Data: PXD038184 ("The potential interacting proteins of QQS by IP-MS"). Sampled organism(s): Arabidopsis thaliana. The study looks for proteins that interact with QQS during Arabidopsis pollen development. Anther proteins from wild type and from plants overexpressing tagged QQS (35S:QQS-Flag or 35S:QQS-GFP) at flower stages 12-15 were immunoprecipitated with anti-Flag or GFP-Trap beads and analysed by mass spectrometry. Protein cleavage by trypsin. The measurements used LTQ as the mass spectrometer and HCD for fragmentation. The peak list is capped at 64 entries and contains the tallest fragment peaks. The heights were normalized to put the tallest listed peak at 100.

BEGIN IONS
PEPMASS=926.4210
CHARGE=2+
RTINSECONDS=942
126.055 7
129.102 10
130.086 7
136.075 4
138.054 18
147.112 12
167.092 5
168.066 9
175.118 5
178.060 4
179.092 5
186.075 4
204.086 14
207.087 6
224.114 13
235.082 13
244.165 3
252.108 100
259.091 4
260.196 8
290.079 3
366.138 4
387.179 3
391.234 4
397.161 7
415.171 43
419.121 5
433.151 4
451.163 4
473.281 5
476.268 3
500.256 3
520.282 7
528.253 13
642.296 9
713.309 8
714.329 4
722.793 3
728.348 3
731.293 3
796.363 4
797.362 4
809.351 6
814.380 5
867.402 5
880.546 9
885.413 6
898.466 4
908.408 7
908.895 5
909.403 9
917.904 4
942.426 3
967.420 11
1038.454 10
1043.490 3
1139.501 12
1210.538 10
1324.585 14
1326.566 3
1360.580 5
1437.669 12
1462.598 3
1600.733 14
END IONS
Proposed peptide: GH(+57.02)YLNATAGTC(+57.02)EEMIK
Posterior probability: 30%
Competing matches: (+57.02)-GHYLNATAGTC(+57.02)EEMIK (confidence 20%); (+57.02)-GHYLNATAGTC(+57.02)EEMLK (confidence 20%)
Ions assigned for the leading candidate: 147.112 is y(1), 260.196 is y(2), 391.234 is y(3), 520.282 is y(4), 809.351 is y(6), 967.420 is y(8), 1038.454 is y(9), 1139.501 is y(10), 1210.538 is y(11), 1324.585 is y(12), 1437.669 is y(13), 1600.733 is y(14), 252.108 is b(2), 415.171 is b(3), 528.253 is b(4), 642.296 is b(5), 814.380 is b(7), 885.413 is b(8), 1043.490 is b(10), 129.102 is y(1)-H2O, 130.086 is y(1)-NH3, 397.161 is b(3)-H2O, 796.363 is b(7)-H2O, 797.362 is b(7)-NH3, 867.402 is b(8)-H2O, 722.793 is b(13)-NH3++, 224.114 is a(2), 387.179 is a(3), 500.256 is a(4), 917.904 is precursor-NH3++, 259.091 is EE internal, 290.079 is C(+57.02)E internal, 419.121 is C(+57.02)EE internal, 136.075 is imm Y